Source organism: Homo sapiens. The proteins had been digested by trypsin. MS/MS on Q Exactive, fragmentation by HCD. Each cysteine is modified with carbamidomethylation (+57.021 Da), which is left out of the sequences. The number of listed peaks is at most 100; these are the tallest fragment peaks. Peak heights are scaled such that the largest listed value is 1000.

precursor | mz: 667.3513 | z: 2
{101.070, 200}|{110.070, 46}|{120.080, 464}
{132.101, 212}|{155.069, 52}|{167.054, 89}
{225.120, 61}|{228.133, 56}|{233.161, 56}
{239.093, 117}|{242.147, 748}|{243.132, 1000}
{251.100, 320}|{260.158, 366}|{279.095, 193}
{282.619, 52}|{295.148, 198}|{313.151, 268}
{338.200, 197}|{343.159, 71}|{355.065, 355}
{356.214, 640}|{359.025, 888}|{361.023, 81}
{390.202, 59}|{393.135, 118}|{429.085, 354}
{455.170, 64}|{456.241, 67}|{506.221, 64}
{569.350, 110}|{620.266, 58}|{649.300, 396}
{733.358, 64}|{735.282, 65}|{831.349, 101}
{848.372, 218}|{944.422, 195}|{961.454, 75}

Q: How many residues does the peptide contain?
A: Peptide length = 11 residues.

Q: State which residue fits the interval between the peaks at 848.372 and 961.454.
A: The gap is 113.082, which matches leucine or isoleucine (L/I), residue mass 113.084.

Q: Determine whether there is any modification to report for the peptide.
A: No, nothing to report.

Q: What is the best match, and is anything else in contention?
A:
1. DYNLNDILLQL: 0.99

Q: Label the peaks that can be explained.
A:
132.101: y1
260.158: y2
279.095: b2
393.135: b3
506.221: b4
620.266: b5
735.282: b6
848.372: b7
961.454: b8
242.147: y2-H2O
243.132: y2-NH3
356.214: y3-NH3
831.349: b7-NH3
944.422: b8-NH3
251.100: a2
228.133: int. NL
343.159: int. LND
456.241: int. LNDI
101.070: Q immonium

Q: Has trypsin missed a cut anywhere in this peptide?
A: Count: 0.

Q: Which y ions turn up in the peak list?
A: y1 and y2.